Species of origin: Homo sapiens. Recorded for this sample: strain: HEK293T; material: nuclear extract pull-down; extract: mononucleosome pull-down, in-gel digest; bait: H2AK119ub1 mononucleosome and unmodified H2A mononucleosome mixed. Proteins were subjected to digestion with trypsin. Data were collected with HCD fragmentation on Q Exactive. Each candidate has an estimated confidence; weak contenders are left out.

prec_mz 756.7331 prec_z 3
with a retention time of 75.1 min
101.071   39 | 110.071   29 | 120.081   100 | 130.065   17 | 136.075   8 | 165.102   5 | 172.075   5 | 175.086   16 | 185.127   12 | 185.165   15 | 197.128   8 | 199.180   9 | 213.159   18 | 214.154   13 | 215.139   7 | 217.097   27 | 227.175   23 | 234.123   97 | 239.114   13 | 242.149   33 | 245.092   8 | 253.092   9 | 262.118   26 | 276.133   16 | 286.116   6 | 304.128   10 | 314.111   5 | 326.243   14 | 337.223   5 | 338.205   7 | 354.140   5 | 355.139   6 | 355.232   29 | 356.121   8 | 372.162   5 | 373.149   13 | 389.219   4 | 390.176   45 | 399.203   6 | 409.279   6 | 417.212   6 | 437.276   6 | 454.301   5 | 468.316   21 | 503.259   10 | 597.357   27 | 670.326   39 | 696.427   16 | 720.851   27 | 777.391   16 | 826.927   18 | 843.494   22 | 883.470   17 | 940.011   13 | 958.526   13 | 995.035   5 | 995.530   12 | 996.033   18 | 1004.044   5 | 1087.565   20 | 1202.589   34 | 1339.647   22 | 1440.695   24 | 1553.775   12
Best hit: NFQLLVITHDEDFVELLGR(+10.01)
Confidence: confident
Other candidates: none
Modified residues: a heavy SILAC label on R19
Calculated monoisotopic mass: 2267.1826 Da
Precursor mass error: -2.2 ppm
Backbone bonds with an ion: 17 of 18
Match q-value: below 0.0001
Neutral mass: 2267.177 Da
Order not fixed by the main ion series: N1-F2
Matched peaks: 185.127 (y1+) | 242.149 (y2+) | 355.232 (y3+) | 468.316 (y4+) | 597.357 (y5+) | 696.427 (y6+) | 843.494 (y7+) | 958.526 (y8+) | 1087.565 (y9+) | 1202.589 (y10+) | 1339.647 (y11+) | 670.326 (y11++) | 1440.695 (y12+) | 720.851 (y12++) | 1553.775 (y13+) | 777.391 (y13++) | 826.927 (y14++) | 883.470 (y15++) | 940.011 (y16++) | 1004.044 (y17++) | 262.118 (b2+) | 390.176 (b3+) | 503.259 (b4+) | 337.223 (y3-H2O+) | 338.205 (y3-NH3+) | 995.035 (y17-H2O++) | 995.530 (y17-NH3++) | 245.092 (b2-NH3+) | 372.162 (b3-H2O+) | 373.149 (b3-NH3+) | 234.123 (a2+) | 185.165 (int. LV-CO) | 197.128 (int. IT-H2O) | 199.180 (int. LL-CO) | 213.159 (int. LV) | 215.139 (int. IT) | 227.175 (int. LL) | 239.114 (int. TH) | 253.092 (int. HD) | 276.133 (int. FQ) | 326.243 (int. LLV) | 354.140 (int. THD) | 389.219 (int. FQL) | 454.301 (int. QLLV) | 101.071 (imm. Q) | 110.071 (imm. H) | 120.081 (imm. F) | 996.033 (y17-NH3++ iso1)